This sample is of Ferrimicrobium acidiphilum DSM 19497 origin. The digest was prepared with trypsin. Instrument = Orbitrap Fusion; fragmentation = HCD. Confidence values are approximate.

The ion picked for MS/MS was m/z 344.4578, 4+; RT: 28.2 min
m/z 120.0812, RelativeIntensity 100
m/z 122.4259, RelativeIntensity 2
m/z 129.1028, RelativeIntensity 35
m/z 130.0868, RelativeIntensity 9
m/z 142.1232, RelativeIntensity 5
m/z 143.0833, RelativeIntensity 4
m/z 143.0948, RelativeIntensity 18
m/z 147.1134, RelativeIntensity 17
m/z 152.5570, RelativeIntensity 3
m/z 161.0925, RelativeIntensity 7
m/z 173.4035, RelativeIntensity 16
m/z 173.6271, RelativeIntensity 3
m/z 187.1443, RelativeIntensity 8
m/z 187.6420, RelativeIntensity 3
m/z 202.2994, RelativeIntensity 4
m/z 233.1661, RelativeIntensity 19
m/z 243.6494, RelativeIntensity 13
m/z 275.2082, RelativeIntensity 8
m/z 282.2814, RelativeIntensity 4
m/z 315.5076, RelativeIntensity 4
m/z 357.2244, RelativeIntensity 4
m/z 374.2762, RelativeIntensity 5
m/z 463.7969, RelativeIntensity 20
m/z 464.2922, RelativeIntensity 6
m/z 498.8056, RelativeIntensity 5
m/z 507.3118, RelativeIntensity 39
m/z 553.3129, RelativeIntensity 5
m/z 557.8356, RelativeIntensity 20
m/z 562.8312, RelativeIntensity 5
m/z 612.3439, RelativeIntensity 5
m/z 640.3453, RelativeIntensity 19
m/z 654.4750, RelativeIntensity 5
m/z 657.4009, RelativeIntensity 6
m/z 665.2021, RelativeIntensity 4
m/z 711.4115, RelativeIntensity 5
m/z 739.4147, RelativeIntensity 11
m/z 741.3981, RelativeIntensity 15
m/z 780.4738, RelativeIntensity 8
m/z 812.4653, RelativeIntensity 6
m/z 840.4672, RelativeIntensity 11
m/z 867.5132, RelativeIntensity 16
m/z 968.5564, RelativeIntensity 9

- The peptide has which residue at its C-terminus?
  Lysine, i.e. K.

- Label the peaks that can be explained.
  120.0812,immonium F
129.1028,y(1)-H2O
130.0868,y(1)-NH3
147.1134,y(1)
187.6420,y(3)^2+
233.1661,a(2)
243.6494,y(4)-NH3^2+
275.2082,y(2)
357.2244,int. SIR
374.2762,y(3)
463.7969,y(8)^2+
507.3118,y(9)^2+
557.8356,y(10)^2+
657.4009,y(6)

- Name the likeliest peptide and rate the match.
  FLTSIRPGEVKK
Estimated probability: 0.99

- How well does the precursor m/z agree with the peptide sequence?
  Expected m/z 344.4580; deviation -0.7 ppm.

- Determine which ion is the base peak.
  You are looking at immonium F at m/z 120.0812, which corresponds to the immonium ion of phenylalanine.